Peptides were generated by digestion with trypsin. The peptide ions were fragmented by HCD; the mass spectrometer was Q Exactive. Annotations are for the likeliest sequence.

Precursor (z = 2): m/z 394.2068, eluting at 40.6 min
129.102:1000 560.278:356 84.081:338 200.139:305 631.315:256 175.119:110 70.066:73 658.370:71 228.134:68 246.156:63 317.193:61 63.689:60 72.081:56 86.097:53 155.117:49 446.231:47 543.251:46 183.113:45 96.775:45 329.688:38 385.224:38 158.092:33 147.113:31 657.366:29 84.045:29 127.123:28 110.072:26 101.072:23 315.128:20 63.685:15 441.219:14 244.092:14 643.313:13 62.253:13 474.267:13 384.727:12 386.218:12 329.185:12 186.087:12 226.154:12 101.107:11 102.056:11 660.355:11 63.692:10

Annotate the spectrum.
ion	m/z
y1+ +R	175.12
y2+ +A	246.16
y3+ +A	317.19
y4+ +E	446.23
y5+ +N	560.28
y6+ +A	631.32
b2+ +(cam)-VA	228.13
y1-NH3+	158.09
y5-NH3+	543.25
a1+	129.10
a2+	200.14
internal-AN	186.09
internal-NE	244.09
internal-ANE	315.13
imm(V)	72.08
imm(E-H2O)	84.05
imm(E)	102.06

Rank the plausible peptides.
(cam)-VANEAAR (prob. 0.85)

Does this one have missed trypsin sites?
No, none.

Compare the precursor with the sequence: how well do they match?
Calculated m/z: 394.2065; error: +0.8 ppm.